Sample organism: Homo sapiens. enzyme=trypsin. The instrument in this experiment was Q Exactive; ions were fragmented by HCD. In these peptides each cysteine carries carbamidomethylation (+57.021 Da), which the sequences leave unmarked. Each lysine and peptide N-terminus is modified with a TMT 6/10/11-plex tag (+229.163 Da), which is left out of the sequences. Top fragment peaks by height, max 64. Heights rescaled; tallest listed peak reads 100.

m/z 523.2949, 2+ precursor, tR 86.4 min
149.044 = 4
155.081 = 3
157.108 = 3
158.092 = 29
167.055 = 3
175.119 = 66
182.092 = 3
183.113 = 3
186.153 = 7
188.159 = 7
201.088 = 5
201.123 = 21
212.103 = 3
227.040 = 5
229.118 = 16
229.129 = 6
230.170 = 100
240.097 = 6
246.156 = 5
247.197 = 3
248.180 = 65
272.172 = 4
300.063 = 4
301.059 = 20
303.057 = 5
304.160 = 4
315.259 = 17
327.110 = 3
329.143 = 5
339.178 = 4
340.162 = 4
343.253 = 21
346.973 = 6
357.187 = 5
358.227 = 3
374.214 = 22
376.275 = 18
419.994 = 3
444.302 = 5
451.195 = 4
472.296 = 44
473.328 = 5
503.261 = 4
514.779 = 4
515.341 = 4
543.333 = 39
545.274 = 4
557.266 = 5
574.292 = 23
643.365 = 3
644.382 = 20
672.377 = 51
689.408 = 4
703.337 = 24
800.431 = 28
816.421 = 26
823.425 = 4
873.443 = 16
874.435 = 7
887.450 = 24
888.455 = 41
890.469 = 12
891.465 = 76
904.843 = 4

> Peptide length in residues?
A total of 7 residues.

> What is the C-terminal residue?
R, arginine.

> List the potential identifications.
LEAEQAR
Conf.: firm

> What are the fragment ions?
* 157.108 = y1-18
* 158.092 = y1-17
* 175.119 = y1
* 201.088 = internal-EA
* 229.129 = y2-17
* 230.170 = tag ion
* 246.156 = y2
* 315.259 = a1
* 329.143 = internal-AEQ
* 343.253 = b1
* 357.187 = y3-17
* 374.214 = y3
* 444.302 = a2
* 472.296 = b2
* 503.261 = y4
* 514.779 = precursor-17^2
* 515.341 = a3
* 543.333 = b3
* 557.266 = y5-17
* 574.292 = y5
* 644.382 = a4
* 672.377 = b4
* 703.337 = y6
* 800.431 = b5

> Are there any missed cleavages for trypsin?
The peptide contains none.

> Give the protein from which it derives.
Ensconsin (MAP7, Q14244), residues 534 to 540.